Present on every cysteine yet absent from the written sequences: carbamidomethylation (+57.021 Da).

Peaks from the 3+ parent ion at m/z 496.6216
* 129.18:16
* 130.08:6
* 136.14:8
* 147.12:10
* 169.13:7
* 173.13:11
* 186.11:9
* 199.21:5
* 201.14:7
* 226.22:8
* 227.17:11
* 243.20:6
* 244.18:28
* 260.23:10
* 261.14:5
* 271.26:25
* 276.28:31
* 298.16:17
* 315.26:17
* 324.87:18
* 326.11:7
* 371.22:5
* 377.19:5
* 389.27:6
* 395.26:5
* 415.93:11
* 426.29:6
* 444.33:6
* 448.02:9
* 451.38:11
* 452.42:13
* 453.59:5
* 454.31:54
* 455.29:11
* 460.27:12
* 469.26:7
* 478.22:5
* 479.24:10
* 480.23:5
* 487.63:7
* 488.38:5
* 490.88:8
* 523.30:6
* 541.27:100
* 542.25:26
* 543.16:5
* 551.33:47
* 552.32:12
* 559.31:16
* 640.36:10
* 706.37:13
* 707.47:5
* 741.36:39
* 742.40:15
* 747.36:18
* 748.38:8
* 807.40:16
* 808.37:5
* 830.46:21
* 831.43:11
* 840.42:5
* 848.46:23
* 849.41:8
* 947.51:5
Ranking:
  KPEVPPVTVPEAPK (secure, 99%)
Formula: C69H114N16O20
Explained intensity: 72%
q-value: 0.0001
Protein: Isoform 12 of Titin (TTN, Q8WZ42-12)
Species: Homo sapiens
Observed mass: 1486.843 Da
Order not fixed by the main ion series: K1-P2, E3-V4
Marked peaks:
- 129.18: y1-H2O
- 147.12: y1
- 226.22: b2
- 227.17: y2-NH3
- 244.18: y2
- 271.26: y5++
- 276.28: b5++
- 298.16: y3-NH3
- 315.26: y3
- 324.87: b6++
- 371.22: y7++
- 415.93: b8-H2O++
- 444.33: y4
- 454.31: b4
- 455.29: b4 isotope
- 460.27: y9-H2O++
- 469.26: y9++
- 541.27: y5
- 542.25: y5 isotope
- 551.33: b5
- 552.32: b5 isotope
- 640.36: y6
- 741.36: y7
- 742.40: y7 isotope
- 747.36: b7
- 748.38: b7 isotope
- 830.46: b8-H2O
- 831.43: b8-H2O isotope
- 840.42: y8
- 848.46: b8
- 849.41: b8 isotope
- 947.51: b9

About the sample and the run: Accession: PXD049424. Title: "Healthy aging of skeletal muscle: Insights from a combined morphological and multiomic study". The sample derives from Homo sapiens. Recorded for this sample: material: skeletal muscle biopsy; clinical group: healthy (no neuromuscular disorder); extract: whole tissue protein lysate, tryptic digest. Peptides were generated by digestion with trypsin. Fragmentation by HCD; spectra measured on Orbitrap Fusion Lumos. Low-resolution MS/MS; allow 0.5 m/z on fragment masses.